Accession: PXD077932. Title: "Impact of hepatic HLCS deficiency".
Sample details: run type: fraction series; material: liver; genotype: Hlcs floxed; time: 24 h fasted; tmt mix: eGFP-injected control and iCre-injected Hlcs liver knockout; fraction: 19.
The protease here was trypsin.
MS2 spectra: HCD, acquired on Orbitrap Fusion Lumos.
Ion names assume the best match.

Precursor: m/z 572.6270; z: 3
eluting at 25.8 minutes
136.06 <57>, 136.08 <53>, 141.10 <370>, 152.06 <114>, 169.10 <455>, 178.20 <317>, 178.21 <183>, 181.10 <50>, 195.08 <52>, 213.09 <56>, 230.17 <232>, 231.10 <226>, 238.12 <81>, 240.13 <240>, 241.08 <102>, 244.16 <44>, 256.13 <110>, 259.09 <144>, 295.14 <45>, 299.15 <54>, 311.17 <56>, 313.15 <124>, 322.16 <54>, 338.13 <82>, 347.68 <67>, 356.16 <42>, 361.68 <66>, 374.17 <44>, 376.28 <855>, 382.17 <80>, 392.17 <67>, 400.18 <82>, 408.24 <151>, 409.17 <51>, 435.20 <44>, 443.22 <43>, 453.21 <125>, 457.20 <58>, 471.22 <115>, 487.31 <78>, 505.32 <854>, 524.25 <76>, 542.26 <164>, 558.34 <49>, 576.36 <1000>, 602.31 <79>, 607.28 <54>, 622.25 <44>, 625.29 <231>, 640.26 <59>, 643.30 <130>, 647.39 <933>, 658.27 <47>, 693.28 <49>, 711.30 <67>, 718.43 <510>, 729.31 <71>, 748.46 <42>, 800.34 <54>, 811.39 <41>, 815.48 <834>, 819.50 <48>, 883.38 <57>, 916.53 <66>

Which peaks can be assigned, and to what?
141.10 int PA-CO; 169.10 int PA; 230.17 tag ion; 231.10 a2; 238.12 int PAS-H2O; 240.13 int PAA; 241.08 b2-H2O; 244.16 y2-H2O 2+; 256.13 int PAS; 259.09 b2; 311.17 int PAAA; 313.15 int PASG; 338.13 b3-H2O; 376.28 y1; 400.18 int PASGS; 408.24 y6 2+; 409.17 b4-H2O; 471.22 int PASGSA; 487.31 y2-H2O; 505.32 y2; 558.34 y3-H2O; 576.36 y3; 640.26 b7-H2O; 647.39 y4; 658.27 b7; 711.30 b8-H2O; 718.43 y5; 729.31 b8; 800.34 b9; 815.48 y6; 883.38 b10-H2O; 916.53 y7

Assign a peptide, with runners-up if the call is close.
* EEPASGSAATPAAAEK(tmt): firm, 99%

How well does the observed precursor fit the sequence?
Theory gives m/z 572.6265; the error is then +0.9 ppm.

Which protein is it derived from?
Myristoylated alanine-rich C-kinase substrate (Marcks, P26645), residues 70 to 85.

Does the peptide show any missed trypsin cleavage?
None.